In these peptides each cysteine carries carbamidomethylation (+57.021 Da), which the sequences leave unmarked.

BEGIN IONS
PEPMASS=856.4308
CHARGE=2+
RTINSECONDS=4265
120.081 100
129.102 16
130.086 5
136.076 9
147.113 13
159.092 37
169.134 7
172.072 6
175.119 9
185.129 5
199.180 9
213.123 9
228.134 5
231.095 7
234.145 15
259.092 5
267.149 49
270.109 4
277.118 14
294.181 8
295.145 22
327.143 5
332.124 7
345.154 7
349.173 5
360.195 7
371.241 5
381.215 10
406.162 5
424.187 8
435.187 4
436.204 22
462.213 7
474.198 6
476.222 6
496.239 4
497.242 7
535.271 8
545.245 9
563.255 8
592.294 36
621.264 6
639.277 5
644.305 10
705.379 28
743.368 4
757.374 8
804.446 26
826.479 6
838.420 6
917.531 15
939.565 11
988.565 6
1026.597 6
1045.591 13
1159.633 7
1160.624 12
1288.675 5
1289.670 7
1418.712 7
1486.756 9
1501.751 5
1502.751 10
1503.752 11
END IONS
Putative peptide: FFEENGAIVIGVSDSK (confident, 99%)
Modified residues: none
Error: +0.3 ppm
Bond coverage: 14 of 15
Order taken from the database: none
Peak annotations:
  120.081 imm(F)
  267.149 a2
  592.294 y6
  705.379 y7
  804.446 y8
  295.145 b2
  436.204 y4
  129.102 y1-H2O
  234.145 y2
  917.531 y9
  277.118 internal FE
  147.113 y1
  1045.591 y11
  424.187 b3
  535.271 y5
  1159.633 y12
  1289.670 y13 isotope
  172.072 internal NG
  988.565 y10
  130.086 y1-NH3
  1288.675 y13
  259.092 internal EE
  349.173 y3
  406.162 internal FEE
  185.129 internal AI

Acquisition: Recorded for this sample: organism: Metallosphaera javensis; material: whole cells; treatment: none (host monoculture). Proteolytic enzyme: trypsin. Acquisition details: instrument Orbitrap Exploris 480, fragmentation HCD.